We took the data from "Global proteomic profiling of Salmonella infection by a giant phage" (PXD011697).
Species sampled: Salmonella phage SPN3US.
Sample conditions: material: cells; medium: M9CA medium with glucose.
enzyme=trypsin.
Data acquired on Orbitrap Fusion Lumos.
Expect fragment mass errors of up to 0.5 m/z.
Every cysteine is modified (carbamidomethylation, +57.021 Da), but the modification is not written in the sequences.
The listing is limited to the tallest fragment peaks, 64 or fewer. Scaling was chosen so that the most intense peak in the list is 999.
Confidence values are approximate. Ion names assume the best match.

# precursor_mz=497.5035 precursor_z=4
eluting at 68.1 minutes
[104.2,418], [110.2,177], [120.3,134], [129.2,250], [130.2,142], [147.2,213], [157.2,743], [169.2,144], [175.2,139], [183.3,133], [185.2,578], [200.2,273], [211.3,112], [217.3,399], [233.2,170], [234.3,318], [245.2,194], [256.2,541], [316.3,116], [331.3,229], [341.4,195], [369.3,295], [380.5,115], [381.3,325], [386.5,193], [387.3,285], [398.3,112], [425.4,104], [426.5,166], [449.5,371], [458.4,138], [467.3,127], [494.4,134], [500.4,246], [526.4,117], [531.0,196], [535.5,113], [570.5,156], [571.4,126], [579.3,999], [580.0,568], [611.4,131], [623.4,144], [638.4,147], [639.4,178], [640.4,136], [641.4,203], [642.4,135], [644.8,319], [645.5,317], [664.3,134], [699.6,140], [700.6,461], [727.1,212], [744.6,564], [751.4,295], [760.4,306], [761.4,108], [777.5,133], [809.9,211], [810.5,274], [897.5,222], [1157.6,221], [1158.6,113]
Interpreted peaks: {"147.2": "y1", "234.3": "y2", "381.3": "y3", "494.4": "y4", "623.4": "y5", "760.4": "y6", "897.5": "y7", "449.5": "y7 2+", "531.0": "y8 2+", "1157.6": "y9", "579.3": "y9 2+", "644.8": "y10 2+", "744.6": "y12 2+", "809.9": "y13 2+", "185.2": "b2", "256.2": "b3", "369.3": "b4", "500.4": "b5", "699.6": "b7", "129.2": "y1-H2O", "570.5": "y9-H2O 2+", "157.2": "a2", "104.2": "imm. M", "110.2": "imm. H", "120.3": "imm. F", "761.4": "y6 13C", "1158.6": "y9 13C"}
Sequence: LAALMAQMPYHHEIFSK
Confidence: confident, 99%
PTMs: none; Formula: C91H139N23O23S2; Theoretical neutral mass: 1985.9856 Da; Error: -0.3 ppm; Intensity explained: 54%; From protein: Uncharacterized protein (SPN3US_0257, G5DF00); Protein positions: 106-122; Neutral mass: 1985.985 Da